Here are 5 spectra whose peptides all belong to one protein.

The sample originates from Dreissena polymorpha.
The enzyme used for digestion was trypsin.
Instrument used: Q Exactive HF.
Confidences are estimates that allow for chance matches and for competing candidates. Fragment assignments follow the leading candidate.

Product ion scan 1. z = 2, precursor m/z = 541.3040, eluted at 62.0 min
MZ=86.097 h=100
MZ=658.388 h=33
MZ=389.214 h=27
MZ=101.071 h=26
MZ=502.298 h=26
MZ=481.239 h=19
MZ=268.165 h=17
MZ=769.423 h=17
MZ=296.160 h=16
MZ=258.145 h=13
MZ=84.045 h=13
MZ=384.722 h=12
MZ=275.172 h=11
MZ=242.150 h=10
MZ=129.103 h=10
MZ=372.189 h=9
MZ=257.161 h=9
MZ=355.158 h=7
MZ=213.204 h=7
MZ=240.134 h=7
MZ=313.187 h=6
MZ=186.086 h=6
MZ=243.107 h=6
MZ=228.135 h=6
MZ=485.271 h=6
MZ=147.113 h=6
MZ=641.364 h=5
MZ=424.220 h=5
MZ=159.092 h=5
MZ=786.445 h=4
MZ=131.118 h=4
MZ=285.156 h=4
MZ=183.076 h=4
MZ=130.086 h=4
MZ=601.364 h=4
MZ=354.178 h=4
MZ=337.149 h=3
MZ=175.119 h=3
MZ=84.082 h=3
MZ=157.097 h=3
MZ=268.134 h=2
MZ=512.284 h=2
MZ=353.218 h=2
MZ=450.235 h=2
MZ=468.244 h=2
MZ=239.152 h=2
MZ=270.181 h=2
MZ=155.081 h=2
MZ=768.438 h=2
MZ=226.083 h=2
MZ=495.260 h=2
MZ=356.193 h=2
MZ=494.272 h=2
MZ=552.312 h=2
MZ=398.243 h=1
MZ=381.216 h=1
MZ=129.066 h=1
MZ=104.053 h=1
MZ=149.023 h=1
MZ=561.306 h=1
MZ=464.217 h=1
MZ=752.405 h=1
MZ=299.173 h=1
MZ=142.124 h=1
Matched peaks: y1 +K at 147.11, y2 +Q at 275.17, y3 +N at 389.21, y4 +L at 502.30, y5 +V at 601.36, y6 +G at 658.39, y7 +Q at 786.45, b2 +(pyro)-QA at 183.08, b3 +I at 296.16, b4 +Q at 424.22, b5 +G at 481.24, y1-H2O at 129.10, y1-NH3 at 130.09, y2-H2O at 257.16, y2-NH3 at 258.15, y3-NH3 at 372.19, y4-NH3 at 485.27, y6-NH3 at 641.36, y7-NH3 at 769.42, b5-NH3 at 464.22, a1 at 84.05, a2 at 155.08, a3 at 268.17, int. GV at 157.10, int. QG at 186.09, int. LN at 228.14, int. IQ at 242.15, int. NQ at 243.11, int. GVL at 270.18, int. QGV at 285.16, int. IQG at 299.17, int. AIQ at 313.19, int. LNQ at 356.19, int. IQGV at 398.24, imm. K-NH3 at 84.08, imm. L/I at 86.10, imm. Q at 101.07
Best hit: (pyro)-QAIQGVLNQK, confident

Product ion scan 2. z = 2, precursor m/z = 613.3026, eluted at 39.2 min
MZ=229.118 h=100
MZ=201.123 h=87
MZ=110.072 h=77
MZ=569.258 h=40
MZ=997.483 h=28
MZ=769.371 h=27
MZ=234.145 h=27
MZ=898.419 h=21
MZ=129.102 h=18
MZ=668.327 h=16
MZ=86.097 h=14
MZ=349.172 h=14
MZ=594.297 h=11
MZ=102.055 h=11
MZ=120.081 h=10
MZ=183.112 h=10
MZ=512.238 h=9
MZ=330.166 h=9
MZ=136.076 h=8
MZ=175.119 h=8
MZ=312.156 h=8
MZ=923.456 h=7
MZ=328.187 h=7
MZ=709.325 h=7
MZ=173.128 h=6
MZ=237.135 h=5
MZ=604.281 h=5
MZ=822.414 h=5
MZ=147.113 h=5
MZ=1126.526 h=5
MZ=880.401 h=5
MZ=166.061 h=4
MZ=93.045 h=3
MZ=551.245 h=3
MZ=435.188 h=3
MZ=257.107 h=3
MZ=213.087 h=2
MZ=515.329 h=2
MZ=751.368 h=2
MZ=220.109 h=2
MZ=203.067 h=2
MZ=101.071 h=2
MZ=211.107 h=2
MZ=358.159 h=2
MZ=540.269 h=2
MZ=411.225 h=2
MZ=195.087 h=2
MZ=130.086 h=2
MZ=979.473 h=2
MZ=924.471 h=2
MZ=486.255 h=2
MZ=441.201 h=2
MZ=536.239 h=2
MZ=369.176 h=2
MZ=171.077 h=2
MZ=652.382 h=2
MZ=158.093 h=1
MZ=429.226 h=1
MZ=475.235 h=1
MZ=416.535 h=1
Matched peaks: y1 +K at 147.11, y2 +S at 234.15, y3 +D at 349.17, y4 +Y at 512.24, y5 +G at 569.26, y6 +V at 668.33, y7 +T at 769.37, y8 +E at 898.42, y9 +V at 997.48, y10 +E at 1126.53, b2 +VE at 229.12, b3 +V at 328.19, y1-H2O at 129.10, y1-NH3 at 130.09, y5-H2O at 551.25, y7-H2O at 751.37, y8-H2O at 880.40, y8-NH3^2+ at 441.20, y9-H2O at 979.47, b2-H2O at 211.11, b5-H2O at 540.27, a2 at 201.12, int. DS at 203.07, int. VET-H2O at 312.16, int. VET at 330.17, int. EVE at 358.16, int. VGYD at 435.19, imm. E at 102.06, imm. Y at 136.08
Best hit: VEVETVGYDSK, confident

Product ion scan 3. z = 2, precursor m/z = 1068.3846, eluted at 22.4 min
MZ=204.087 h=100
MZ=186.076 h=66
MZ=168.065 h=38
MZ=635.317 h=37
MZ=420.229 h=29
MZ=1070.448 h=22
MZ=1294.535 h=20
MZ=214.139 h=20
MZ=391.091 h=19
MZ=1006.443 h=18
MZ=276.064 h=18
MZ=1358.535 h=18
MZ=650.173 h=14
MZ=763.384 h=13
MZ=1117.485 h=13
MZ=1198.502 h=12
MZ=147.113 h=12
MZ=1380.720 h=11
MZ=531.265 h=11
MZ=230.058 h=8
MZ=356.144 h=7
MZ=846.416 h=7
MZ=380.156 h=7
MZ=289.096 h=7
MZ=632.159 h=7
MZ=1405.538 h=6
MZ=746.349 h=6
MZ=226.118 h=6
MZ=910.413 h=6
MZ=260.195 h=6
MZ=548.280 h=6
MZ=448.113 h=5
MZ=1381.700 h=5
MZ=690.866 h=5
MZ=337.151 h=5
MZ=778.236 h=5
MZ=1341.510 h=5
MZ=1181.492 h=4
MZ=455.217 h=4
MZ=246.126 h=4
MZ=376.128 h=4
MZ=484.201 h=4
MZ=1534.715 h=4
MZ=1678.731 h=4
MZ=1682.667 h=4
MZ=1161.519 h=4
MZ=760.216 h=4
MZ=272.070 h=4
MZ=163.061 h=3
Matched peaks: y1 +K at 147.11, y2 +I at 260.20, y3 +C(cam) at 420.23, y4 +Q at 548.28, y5 +S at 635.32, y6 +Q at 763.38, y7 +M(ox) at 910.41, y8 +C(cam) at 1070.45, y9 +Q at 1198.50, y10 +C(cam) at 1358.54, b2 +C(cam)D at 276.06, b3 +D at 391.09, b4 +G at 448.11, b6 +SD at 650.17, b7 +Q at 778.24, y4-NH3 at 531.27, y6-NH3 at 746.35, y7-CH4SO at 846.42, y8-CH4SO at 1006.44, y10-CH4SO at 1294.54, y10-NH3 at 1341.51, b6-H2O at 632.16, b7-H2O at 760.22, int. SQC(cam) at 376.13
Best hit: C(cam)DDGSDQC(cam)QC(cam)M(ox)QSQC(cam)IK, confident

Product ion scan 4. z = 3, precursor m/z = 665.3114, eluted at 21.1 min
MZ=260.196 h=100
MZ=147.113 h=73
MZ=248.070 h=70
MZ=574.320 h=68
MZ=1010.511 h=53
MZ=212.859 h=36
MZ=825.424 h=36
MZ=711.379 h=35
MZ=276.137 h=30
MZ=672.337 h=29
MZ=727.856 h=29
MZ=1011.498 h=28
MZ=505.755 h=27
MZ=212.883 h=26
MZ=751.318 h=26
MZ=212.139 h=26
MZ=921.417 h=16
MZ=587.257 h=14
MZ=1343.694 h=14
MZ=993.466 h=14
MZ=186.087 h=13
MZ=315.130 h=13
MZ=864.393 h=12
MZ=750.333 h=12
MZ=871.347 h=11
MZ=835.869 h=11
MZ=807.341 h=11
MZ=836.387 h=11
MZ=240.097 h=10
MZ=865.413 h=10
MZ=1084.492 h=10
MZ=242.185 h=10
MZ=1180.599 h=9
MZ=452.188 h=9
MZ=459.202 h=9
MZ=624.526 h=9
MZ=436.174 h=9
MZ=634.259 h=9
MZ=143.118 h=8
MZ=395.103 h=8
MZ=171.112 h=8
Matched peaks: y1 +K at 147.11, y2 +I at 260.20, y5 +GQE at 574.32, y6 +H at 711.38, y7 +N at 825.42, y9 +GQ at 1010.51, y9^2+ at 505.76, y11 +GI at 1180.60, y12 +Y at 1343.69, y12^2+ at 672.34, b2 +SC(cam) at 248.07, b3 +M(ox) at 395.10, b7 at 871.35, b7^2+ at 436.17, y2-H2O at 242.19, y9-NH3 at 993.47, y13-NH3^2+ at 727.86, y15-NH3^2+ at 865.41, b4-CH4SO at 459.20, b5-CH4SO at 587.26, b7-CH4SO at 807.34, int. GI-CO at 143.12, int. GI at 171.11, int. GQ at 186.09, int. M(ox)K at 276.14, int. GQE at 315.13, int. HGQE at 452.19
Best hit: SC(cam)M(ox)KQYGIGQNHGQEIK, confident

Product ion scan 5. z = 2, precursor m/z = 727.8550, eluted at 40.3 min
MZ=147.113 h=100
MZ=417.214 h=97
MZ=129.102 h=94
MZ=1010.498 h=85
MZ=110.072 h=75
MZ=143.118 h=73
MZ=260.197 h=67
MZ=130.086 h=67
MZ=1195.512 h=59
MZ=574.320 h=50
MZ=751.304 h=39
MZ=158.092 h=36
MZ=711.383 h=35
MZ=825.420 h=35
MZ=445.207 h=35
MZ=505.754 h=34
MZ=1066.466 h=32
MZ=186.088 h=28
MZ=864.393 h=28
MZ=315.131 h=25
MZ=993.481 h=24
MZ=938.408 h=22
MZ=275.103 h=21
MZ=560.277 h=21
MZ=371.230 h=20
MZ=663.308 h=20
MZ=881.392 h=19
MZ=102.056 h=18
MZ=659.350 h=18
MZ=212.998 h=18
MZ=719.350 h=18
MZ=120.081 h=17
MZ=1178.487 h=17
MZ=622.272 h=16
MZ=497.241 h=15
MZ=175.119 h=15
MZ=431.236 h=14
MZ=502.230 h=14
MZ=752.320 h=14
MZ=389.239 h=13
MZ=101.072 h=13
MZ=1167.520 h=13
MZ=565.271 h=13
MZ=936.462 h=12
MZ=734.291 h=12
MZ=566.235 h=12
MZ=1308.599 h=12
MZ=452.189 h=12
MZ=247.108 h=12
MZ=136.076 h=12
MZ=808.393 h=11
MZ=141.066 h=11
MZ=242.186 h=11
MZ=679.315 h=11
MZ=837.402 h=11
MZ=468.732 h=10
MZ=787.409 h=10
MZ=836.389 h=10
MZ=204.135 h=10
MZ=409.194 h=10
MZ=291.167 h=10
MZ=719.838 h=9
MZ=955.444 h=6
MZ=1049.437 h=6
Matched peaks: y1 +K at 147.11, y2 +I at 260.20, y3 +E at 389.24, y5 +GQ at 574.32, y6 +H at 711.38, y7 +N at 825.42, y9 +GQ at 1010.50, y9^2+ at 505.75, b2 +(pyro)-QY at 275.10, b4 +GI at 445.21, b5 +G at 502.23, b8 +QNH at 881.39, b9 +G at 938.41, b10 +Q at 1066.47, b11 +E at 1195.51, b12 +I at 1308.60, y1-H2O at 129.10, y1-NH3 at 130.09, y2-H2O at 242.19, y3-H2O at 371.23, y7-NH3 at 808.39, y8-NH3^2+ at 468.73, y9-NH3 at 993.48, y9-NH3^2+ at 497.24, b10-NH3 at 1049.44, b11-NH3 at 1178.49, a2 at 247.11, a4 at 417.21, a11 at 1167.52, int. GQ-CO at 158.09, int. GQ at 186.09, int. GQE at 315.13, int. HGQE at 452.19, imm. Q at 101.07, imm. E at 102.06, imm. H at 110.07, imm. Y at 136.08
Best hit: (pyro)-QYGIGQNHGQEIK, confident

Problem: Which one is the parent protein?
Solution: Alpha-macroglobulin receptor-binding domain-containing protein (DPMN_187016, A0A9D4DN83).

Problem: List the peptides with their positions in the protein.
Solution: QAIQGVLNQK (98-107), SCMKQYGIGQNHGQEIK (209-225), QYGIGQNHGQEIK (213-225), CDDGSDQCQCMQSQCIK (228-244), VEVETVGYDSK (292-302).

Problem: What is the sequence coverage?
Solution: Coverage by residue: 55 of 332 (17%).